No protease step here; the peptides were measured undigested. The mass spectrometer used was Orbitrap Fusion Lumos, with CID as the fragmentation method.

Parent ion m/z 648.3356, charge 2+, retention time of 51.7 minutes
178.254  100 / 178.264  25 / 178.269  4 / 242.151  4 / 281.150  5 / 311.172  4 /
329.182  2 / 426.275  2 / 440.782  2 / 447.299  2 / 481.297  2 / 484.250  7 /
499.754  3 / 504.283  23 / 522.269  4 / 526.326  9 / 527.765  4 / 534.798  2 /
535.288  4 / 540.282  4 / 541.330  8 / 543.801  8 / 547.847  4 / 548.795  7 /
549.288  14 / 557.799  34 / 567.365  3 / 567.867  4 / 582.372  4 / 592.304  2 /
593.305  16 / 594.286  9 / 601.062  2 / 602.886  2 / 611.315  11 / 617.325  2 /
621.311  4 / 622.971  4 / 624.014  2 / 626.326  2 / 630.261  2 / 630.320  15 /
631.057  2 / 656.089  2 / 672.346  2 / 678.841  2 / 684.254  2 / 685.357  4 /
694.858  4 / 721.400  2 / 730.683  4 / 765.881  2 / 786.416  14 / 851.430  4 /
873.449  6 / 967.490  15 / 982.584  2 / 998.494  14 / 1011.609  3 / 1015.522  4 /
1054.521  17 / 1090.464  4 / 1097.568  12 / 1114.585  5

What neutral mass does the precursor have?
1294.657 Da, found by subtracting 1.00728 from the m/z and multiplying the difference by 2.

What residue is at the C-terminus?
That is tyrosine (Y).

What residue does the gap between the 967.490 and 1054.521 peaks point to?
Subtraction gives 87.031, which matches the residue mass of serine (S) (87.032).

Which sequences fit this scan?
1) QLSPNAKEFVY | 99%

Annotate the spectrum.
b2 = 242.15 | y2 = 281.15 | b3-18 = 311.17 | b3 = 329.18 | y8^2 = 484.25 | b9-17^2 = 499.75 | internal KEFV = 504.28 | b5-18 = 522.27 | y9^2 = 527.77 | b5 = 540.28 | b10-18^2 = 548.80 | b10-17^2 = 549.29 | b10^2 = 557.80 | b6-18 = 593.31 | b6-17 = 594.29 | b6 = 611.32 | y5 = 685.36 | b7-18 = 721.40 | b8-17 = 851.43 | y8 = 967.49 | b9-17 = 998.49 | b9 = 1015.52 | y9 = 1054.52 | b10-17 = 1097.57 | b10 = 1114.59

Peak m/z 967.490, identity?
The peak at m/z 967.490 comes from y8, that is, the last 8 residues (PNAKEFVY), charge 1+.

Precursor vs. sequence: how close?
The calculated m/z is 648.3352, so the error is +0.7 ppm.

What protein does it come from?
Protein Tob2 (TOB2, Q14106), residues 252 to 262.

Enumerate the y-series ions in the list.
y2, y5, y8 and y9.